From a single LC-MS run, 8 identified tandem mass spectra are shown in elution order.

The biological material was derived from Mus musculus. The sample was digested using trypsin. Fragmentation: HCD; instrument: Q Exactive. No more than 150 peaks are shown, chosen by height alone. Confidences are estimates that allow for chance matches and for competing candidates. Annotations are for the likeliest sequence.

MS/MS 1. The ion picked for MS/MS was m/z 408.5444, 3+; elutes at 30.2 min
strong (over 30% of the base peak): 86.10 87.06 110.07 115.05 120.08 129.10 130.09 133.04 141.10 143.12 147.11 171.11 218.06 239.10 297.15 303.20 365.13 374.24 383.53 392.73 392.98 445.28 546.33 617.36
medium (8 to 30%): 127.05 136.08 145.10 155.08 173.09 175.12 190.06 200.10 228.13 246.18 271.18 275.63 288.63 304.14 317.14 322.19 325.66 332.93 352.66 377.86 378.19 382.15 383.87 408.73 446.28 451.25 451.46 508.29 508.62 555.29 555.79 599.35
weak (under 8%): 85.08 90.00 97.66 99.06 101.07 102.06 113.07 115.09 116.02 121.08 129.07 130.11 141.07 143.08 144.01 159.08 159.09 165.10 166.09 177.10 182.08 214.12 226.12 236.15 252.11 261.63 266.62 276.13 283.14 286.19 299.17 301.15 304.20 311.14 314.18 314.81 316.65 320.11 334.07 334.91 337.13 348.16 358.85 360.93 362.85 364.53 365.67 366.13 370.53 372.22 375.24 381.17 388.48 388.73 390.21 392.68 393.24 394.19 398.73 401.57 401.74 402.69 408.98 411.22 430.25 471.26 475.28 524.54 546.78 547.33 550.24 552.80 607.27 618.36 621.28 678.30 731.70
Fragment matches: 120.08 (imm F), 121.08 (imm F+i), 129.10 (y1-H2O), 130.09 (y1-NH3), 130.11 (y1-H2O+i), 133.04 (a1), 147.11 (y1), 190.06 (a2), 200.10 (internal AAG), 218.06 (b2), 228.13 (internal AGV), 246.18 (y2), 299.17 (internal AAGV), 301.15 (internal TAAG), 303.20 (y3), 304.14 (b4²⁺), 304.20 (y3+i), 337.13 (a3), 365.13 (b3), 366.13 (b3+i), 374.24 (y4), 375.24 (y4+i), 381.17 (b6-H2O²⁺), 445.28 (y5), 446.28 (y5+i), 546.33 (y6), 547.33 (y6+i), 599.35 (y7-H2O), 607.27 (b4), 617.36 (y7), 618.36 (y7+i), 678.30 (b5)
Best hit: C(cam)GFK(gg)ATAAGVK
Confidence: 99%
Other contenders: none
Elemental formula: C52H86N16O16S
Error: -1.2 ppm
Backbone bonds with an ion: 9 of 10

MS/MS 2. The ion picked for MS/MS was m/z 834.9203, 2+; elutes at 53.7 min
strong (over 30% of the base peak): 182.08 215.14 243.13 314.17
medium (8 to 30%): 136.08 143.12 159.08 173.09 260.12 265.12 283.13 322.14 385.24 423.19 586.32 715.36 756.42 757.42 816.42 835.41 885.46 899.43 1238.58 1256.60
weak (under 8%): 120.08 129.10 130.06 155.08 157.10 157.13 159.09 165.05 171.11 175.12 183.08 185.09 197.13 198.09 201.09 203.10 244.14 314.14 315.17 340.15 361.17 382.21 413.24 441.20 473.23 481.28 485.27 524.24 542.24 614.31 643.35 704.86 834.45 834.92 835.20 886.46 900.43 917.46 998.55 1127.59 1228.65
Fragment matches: 136.08 (imm Y), 143.12 (internal AV-CO), 159.08 (internal TG), 171.11 (internal AV), 173.09 (internal EA-CO), 182.08 (y1), 183.08 (y1+i), 185.09 (internal TT-H2O), 201.09 (internal EA), 203.10 (internal TT), 215.14 (a2), 243.13 (b2), 244.14 (b2+i), 260.12 (internal TTG), 265.12 (y2-H2O), 283.13 (y2), 314.17 (b3), 315.17 (b3+i), 322.14 (y3-H2O), 340.15 (y3), 361.17 (internal TTGT), 385.24 (a4), 413.24 (b4), 423.19 (y4-H2O), 441.20 (y4), 485.27 (internal K(gg)EI), 524.24 (y5-H2O), 542.24 (y5), 586.32 (internal TK(gg)EI), 614.31 (internal K(gg)EIE), 704.86 (y12-H2O²⁺), 756.42 (b6), 757.42 (b6+i), 834.92 (p²⁺), 835.41 (p²⁺+i), 885.46 (b7), 886.46 (b7+i), 998.55 (b8), 1127.59 (b9), 1228.65 (b10), 1238.58 (y10-H2O), 1256.60 (y10)
Best hit: LEAVTK(gg)EIETTGTY
Confidence: 99%
Other contenders: none
Elemental formula: C72H117N17O28
Error: +0.4 ppm
Backbone bonds with an ion: 11 of 13

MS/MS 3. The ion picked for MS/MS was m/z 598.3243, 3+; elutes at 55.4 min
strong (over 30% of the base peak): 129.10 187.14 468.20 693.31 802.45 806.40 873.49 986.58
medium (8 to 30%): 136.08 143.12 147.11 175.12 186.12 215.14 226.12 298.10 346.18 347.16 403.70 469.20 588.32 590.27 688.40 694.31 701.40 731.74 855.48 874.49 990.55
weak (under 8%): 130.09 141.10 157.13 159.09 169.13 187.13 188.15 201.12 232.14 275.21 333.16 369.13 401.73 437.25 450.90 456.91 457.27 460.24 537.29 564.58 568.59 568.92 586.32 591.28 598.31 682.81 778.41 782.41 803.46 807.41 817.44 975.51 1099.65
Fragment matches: 175.12 (y1), 187.14 (internal TL-CO), 188.15 (internal TL-CO+i), 215.14 (internal TL), 226.12 (internal PQ), 232.14 (y2), 298.10 (b2), 346.18 (y3), 347.16 (b6²⁺), 369.13 (b3), 401.73 (y6²⁺), 403.70 (b7²⁺), 437.25 (y7²⁺), 457.27 (internal TLK(gg)), 460.24 (b8²⁺), 468.20 (b4), 469.20 (b4+i), 588.32 (y4), 693.31 (b6), 694.31 (b6+i), 701.40 (y5), 778.41 (a7), 802.45 (y6), 806.40 (b7), 807.41 (b7+i), 855.48 (y7-H2O), 873.49 (y7), 874.49 (y7+i), 986.58 (y8), 1099.65 (y9)
Best hit: HC(cam)AVPQLIATLK(gg)NGR as its M+1 isotope
Confidence: 90%
Other contenders: none
Elemental formula: C76H130N26O22S
Backbone bonds with an ion: 12 of 14

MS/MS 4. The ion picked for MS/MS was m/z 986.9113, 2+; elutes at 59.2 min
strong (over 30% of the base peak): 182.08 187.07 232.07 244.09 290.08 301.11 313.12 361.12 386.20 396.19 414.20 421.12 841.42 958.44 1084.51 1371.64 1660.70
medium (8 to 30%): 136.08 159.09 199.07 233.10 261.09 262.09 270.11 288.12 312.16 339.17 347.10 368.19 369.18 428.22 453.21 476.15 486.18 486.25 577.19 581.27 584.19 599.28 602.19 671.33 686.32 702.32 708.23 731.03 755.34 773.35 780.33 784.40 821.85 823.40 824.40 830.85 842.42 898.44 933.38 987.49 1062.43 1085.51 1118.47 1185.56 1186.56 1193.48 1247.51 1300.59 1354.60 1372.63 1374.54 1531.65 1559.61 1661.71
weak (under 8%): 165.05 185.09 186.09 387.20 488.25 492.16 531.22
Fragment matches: 136.08 (imm Y), 159.09 (imm W), 182.08 (y1), 186.09 (internal GQ), 187.07 (internal GE), 232.07 (internal AC(cam)), 233.10 (internal EM-CO), 244.09 (b3), 261.09 (internal EM), 262.09 (internal C(cam)E-CO), 270.11 (internal TDA-H2O), 288.12 (internal TDA), 290.08 (internal C(cam)E), 301.11 (b4), 313.12 (y2), 347.10 (internal DAC(cam)), 361.12 (internal AC(cam)E), 386.20 (a5), 387.20 (a5+i), 396.19 (b5-H2O), 414.20 (b5), 421.12 (internal C(cam)EM), 428.22 (internal GQK(gg)), 453.21 (b6-H2O), 476.15 (internal DAC(cam)E), 486.25 (internal K(gg)GW), 492.16 (internal AC(cam)EM), 581.27 (b7-H2O), 584.19 (y4-H2O), 599.28 (b7), 602.19 (y4), 686.32 (b13²⁺), 780.33 (y12²⁺), 821.85 (b15-H2O²⁺), 823.40 (b8-H2O), 824.40 (b8-NH3), 830.85 (b15²⁺), 841.42 (b8), 842.42 (b8+i), 898.44 (b9), 1084.51 (b10), 1185.56 (b11), 1186.56 (b11+i), 1300.59 (b12), 1354.60 (b13-NH3), 1371.64 (b13), 1374.54 (y10), 1531.65 (b14), 1559.61 (y12), 1660.70 (b15), 1661.71 (b15+i)
Best hit: GGEGLGQK(gg)GWTDAC(cam)EMY
Confidence: 99%
Other contenders: none
Elemental formula: C82H121N23O30S2
Error: -0.5 ppm
Backbone bonds with an ion: 13 of 16

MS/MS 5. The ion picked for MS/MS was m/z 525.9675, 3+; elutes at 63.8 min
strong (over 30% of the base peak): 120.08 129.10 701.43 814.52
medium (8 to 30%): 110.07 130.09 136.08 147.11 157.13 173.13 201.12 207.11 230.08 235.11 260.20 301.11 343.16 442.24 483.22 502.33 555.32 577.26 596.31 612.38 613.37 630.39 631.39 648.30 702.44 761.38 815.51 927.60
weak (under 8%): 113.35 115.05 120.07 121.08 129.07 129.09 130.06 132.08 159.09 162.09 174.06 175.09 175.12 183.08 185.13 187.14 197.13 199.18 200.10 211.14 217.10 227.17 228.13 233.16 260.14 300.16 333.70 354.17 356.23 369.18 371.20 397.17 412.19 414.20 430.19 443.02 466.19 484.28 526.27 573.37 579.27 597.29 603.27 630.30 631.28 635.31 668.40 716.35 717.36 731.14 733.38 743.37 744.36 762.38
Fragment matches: 120.08 (imm F), 121.08 (imm F+i), 129.10 (y1-H2O), 130.09 (y1-NH3), 147.11 (y1), 157.13 (internal AL-CO), 173.13 (internal SL-CO), 185.13 (internal AL), 199.18 (internal LL-CO), 200.10 (internal AQ), 201.12 (internal SL), 207.11 (a2), 217.10 (b2-H2O), 227.17 (internal LL), 228.13 (internal LN), 230.08 (internal ND), 235.11 (b2), 260.20 (y2), 300.16 (internal DAL), 301.11 (internal NDA), 343.16 (internal LND), 356.23 (internal K(gg)I), 371.20 (internal QK(gg)), 414.20 (internal LNDA), 430.19 (internal SLND), 442.24 (internal AQK(gg)), 484.28 (internal QK(gg)I), 502.33 (y3), 555.32 (internal LAQK(gg)), 577.26 (b5), 612.38 (y4-H2O), 613.37 (y4-NH3), 630.39 (y4), 631.28 (b6-NH3), 631.39 (y4+i), 648.30 (b6), 701.43 (y5), 702.44 (y5+i), 733.38 (a7), 743.37 (b7-H2O), 744.36 (b7-NH3), 761.38 (b7), 762.38 (b7+i), 814.52 (y6), 815.51 (y6+i), 927.60 (y7)
Best hit: FSLNDALLAQK(gg)IK as its M+1 isotope
Confidence: 99%
Other contenders: none
Elemental formula: C71H119N19O21
Backbone bonds with an ion: 9 of 12

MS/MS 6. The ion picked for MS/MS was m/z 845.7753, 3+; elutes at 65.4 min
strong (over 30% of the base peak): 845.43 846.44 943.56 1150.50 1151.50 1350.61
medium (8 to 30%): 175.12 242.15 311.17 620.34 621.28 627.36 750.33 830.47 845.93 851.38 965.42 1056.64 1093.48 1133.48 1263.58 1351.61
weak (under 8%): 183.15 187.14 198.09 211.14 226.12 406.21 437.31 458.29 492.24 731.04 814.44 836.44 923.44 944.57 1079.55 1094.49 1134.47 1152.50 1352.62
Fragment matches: 175.12 (y1), 183.15 (internal PL-CO), 187.14 (a2), 211.14 (internal PL), 242.15 (internal LQ), 406.21 (internal K(gg)Y), 437.31 (internal PLLL), 492.24 (y4), 620.34 (b4), 621.28 (y5), 627.36 (b10-H2O²⁺), 750.33 (y6), 830.47 (b6), 851.38 (y7), 943.56 (b7), 944.57 (b7+i), 965.42 (y8), 1056.64 (b8), 1093.48 (y9), 1094.49 (y9+i), 1133.48 (y10-NH3), 1150.50 (y10), 1151.50 (y10+i), 1152.50 (y10+2i), 1263.58 (y11), 1350.61 (y12), 1351.61 (y12+i)
Best hit: LTK(gg)YPLLLQSIGQNTEESTER as its M+1 isotope
Confidence: 99%
Other contenders: none
Elemental formula: C109H180N30O39
Backbone bonds with an ion: 14 of 20

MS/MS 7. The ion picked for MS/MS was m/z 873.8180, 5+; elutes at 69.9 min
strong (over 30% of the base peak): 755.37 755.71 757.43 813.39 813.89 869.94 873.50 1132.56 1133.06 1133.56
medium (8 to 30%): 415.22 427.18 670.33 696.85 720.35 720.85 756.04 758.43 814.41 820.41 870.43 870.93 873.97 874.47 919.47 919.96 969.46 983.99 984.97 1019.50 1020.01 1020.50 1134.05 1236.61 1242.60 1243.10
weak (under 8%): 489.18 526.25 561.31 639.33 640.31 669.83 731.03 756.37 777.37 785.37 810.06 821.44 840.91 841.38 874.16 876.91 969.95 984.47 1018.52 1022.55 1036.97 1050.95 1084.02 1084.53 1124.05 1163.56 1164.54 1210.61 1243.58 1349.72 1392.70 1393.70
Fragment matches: 415.22 (b4), 427.18 (internal PEAE), 526.25 (internal PEAEV), 561.31 (y4), 639.33 (internal PEAEVI), 640.31 (b12²⁺), 669.83 (y11²⁺), 670.33 (y11²⁺+i), 696.85 (b13²⁺), 720.35 (y12²⁺), 720.85 (y12²⁺+i), 755.37 (y19³⁺), 755.71 (y19³⁺+i), 756.04 (y19³⁺+2i), 756.37 (y19³⁺+3i), 757.43 (y6), 758.43 (y6+i), 813.39 (y13²⁺), 813.89 (y13²⁺+i), 840.91 (b15²⁺), 869.94 (y14²⁺), 919.47 (y15²⁺), 919.96 (y15²⁺+i), 969.46 (b18²⁺), 969.95 (b18²⁺+i), 983.99 (y16²⁺), 1019.50 (y17²⁺), 1020.01 (y17²⁺+i), 1020.50 (y17²⁺+2i), 1022.55 (y8), 1084.02 (y18²⁺), 1084.53 (y18²⁺+i), 1124.05 (y19-NH3²⁺), 1132.56 (y19²⁺), 1133.06 (y19²⁺+i), 1133.56 (y19²⁺+2i), 1134.05 (y19²⁺+3i), 1242.60 (y21²⁺), 1243.10 (y21²⁺+i), 1392.70 (b13), 1393.70 (b13+i)
Best hit: ISVDPATSEHELIC(cam)QAEGYPEAEVIWTNSDHQPVSGK(gg)R as its M+1 isotope
Confidence: 90%
Other contenders: none
Elemental formula: C187H287N53O66S
Backbone bonds with an ion: 18 of 37

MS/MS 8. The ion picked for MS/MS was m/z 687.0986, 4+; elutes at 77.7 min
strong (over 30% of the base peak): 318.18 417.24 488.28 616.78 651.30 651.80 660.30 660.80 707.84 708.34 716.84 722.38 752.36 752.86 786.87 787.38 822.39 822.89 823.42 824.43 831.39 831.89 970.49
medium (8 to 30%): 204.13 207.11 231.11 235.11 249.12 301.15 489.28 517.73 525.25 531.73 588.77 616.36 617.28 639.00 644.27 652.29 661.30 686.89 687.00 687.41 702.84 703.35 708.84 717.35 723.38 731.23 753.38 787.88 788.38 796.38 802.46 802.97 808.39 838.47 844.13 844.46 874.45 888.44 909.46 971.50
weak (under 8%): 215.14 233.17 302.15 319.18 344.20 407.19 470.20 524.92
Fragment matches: 204.13 (y2), 207.11 (internal AY-CO), 231.11 (internal FT-H2O), 235.11 (internal AY), 249.12 (internal FT), 301.15 (y3-NH3), 318.18 (y3), 319.18 (y3+i), 407.19 (internal TAYA), 417.24 (y4), 488.28 (y5), 489.28 (y5+i), 531.73 (b9²⁺), 616.78 (b11²⁺), 644.27 (b5), 651.30 (b12-H2O²⁺), 660.30 (b12²⁺), 660.80 (b12²⁺+i), 661.30 (b12²⁺+2i), 707.84 (b13-H2O²⁺), 708.34 (b13-H2O²⁺+i), 708.84 (b13-H2O²⁺+2i), 716.84 (b13²⁺), 717.35 (b13²⁺+i), 722.38 (y7), 723.38 (y7+i), 752.36 (b14²⁺), 752.86 (b14²⁺+i), 786.87 (b15-H2O²⁺), 787.38 (b15-H2O²⁺+i), 787.88 (b15-H2O²⁺+2i), 788.38 (b15-H2O²⁺+3i), 822.39 (b16-H2O²⁺), 822.89 (b16-H2O²⁺+i), 823.42 (y8), 824.43 (y8+i), 831.39 (b16²⁺), 831.89 (b16²⁺+i), 970.49 (y9), 971.50 (y9+i)
Best hit: MTHHHPTGYLGSLASALFTAYAVNGK as its M+1 isotope
Confidence: 99%
Other contenders: none
Elemental formula: C124H186N34O35S
Backbone bonds with an ion: 14 of 25